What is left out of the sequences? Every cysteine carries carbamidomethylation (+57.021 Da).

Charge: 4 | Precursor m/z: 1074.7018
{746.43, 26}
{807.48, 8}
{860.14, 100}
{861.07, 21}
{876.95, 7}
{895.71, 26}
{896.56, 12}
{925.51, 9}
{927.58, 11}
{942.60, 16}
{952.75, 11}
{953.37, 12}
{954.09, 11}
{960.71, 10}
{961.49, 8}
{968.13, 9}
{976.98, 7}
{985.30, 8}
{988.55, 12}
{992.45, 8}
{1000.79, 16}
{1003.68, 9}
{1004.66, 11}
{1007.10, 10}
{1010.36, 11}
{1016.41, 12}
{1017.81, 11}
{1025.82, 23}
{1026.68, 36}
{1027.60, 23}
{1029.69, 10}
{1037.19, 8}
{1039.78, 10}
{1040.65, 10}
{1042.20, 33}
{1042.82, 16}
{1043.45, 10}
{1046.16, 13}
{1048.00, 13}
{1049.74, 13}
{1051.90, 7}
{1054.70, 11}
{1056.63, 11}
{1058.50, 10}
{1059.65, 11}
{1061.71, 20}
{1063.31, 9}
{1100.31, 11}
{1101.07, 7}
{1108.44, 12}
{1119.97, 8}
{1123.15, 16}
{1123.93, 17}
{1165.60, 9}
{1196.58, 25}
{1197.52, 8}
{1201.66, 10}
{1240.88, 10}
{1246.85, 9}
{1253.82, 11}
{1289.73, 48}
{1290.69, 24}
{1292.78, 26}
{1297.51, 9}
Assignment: LIPLLEQPVT(ph)EDDS(ph)EEEFFDAPCSPLEECPQVSCR
Certainty: 0.50
Observed mass: 4294.778 Da
Matched peaks: {"y_14^2": 860.14, "b_21^2": 1289.73, "y_17^2": 1026.68, "y_6": 746.43, "b_19^2": 1196.58, "b_18^2": 1123.15, "y_18^2": 1100.31, "b_9": 1003.68, "b_7": 807.48}

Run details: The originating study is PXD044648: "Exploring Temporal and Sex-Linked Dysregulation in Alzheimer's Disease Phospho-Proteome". The sample under study is from Mus musculus. Global hippocampal phosphoproteome profiling of the 5XFAD familial Alzheimer's disease mouse model versus wild-type mice across three ages (three, six and nine months) with equal numbers of males and females. These runs belong to the nine-month time point. Hippocampus lysed in 2% SDS with protease/phosphatase inhibitors, FASP digestion with LysC/trypsin, C18 desalting, TiO2 phosphopeptide enrichment; 300 ng injected, randomized; NanoAcquity UPLC with Orbitrap Elite LC-MS/MS. Sample details: material: hippocampus; time: 9 months of age; extract: TiO2-enriched phosphopeptides. The protein sample was treated with trypsin for digestion. Fragmentation by CID; spectra measured on LTQ Orbitrap Elite. MS2 resolution: low (0.5 m/z tolerance).